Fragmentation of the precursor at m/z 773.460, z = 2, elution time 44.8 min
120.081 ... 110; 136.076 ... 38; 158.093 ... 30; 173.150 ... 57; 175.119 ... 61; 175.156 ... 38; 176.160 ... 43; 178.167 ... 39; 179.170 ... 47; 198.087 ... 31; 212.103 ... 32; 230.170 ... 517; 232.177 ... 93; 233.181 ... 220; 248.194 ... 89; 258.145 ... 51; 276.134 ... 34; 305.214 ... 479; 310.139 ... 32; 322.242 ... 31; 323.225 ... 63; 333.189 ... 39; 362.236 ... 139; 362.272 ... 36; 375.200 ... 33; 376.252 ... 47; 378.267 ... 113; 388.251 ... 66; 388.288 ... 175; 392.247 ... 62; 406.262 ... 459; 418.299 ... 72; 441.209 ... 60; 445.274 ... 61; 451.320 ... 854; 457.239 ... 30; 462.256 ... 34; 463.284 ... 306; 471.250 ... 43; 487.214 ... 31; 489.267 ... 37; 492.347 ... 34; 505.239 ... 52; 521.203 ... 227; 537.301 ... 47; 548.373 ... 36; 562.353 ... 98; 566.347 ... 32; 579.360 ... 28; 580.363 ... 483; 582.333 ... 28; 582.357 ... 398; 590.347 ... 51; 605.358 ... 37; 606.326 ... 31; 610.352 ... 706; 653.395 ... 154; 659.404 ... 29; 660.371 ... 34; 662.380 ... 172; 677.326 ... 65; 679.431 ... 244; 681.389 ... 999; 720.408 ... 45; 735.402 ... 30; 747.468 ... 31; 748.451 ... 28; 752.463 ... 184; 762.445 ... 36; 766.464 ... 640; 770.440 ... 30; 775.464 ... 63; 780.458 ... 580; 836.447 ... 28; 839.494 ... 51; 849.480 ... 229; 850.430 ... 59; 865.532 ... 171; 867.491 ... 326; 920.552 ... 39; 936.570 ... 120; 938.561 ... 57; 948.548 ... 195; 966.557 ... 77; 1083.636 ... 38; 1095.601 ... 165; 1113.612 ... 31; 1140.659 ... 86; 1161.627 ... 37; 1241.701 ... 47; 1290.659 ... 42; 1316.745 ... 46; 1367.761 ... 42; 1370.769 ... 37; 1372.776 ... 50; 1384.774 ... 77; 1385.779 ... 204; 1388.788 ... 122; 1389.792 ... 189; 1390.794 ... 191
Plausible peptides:
* [+304.2071]-TGFAVSVEK[+304.2071] [99%]
Modified residues: a TMTpro tag on the N-terminus and a TMTpro tag on K9
Matched intensity: 65%
From protein: Pericentriolar material 1 (Pcm1, A0A8I5ZUW5)
Protein positions: 1325-1333
Matched peaks: 120.081 [Imm-F], 258.145 [AVS internal], 276.134 [GFA internal], 305.214 [intact tag], 375.200 [GFAV internal], 378.267 [a1+], 406.262 [b1+], 445.274 [b2-H2O+], 451.320 [y1+], 463.284 [b2+], 562.353 [y2-H2O+], 580.363 [y2+], 582.357 [a3+], 610.352 [b3+], 653.395 [a4+], 679.431 [y3+], 681.389 [b4+], 748.451 [y4-H2O+], 752.463 [a5+], 762.445 [b5-H2O+], 766.464 [y4+], 780.458 [b5+], 839.494 [a6+], 849.480 [b6-H2O+], 865.532 [y5+], 867.491 [b6+], 936.570 [y6+], 938.561 [a7+], 948.548 [b7-H2O+], 966.557 [b7+], 1083.636 [y7+], 1095.601 [b8+], 1140.659 [y8+]

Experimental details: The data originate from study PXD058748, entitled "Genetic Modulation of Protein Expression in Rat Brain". Organism of origin: Rattus norvegicus. Sample details: material: whole brain. Cleaved with trypsin. Acquisition details: instrument Orbitrap Fusion, fragmentation HCD.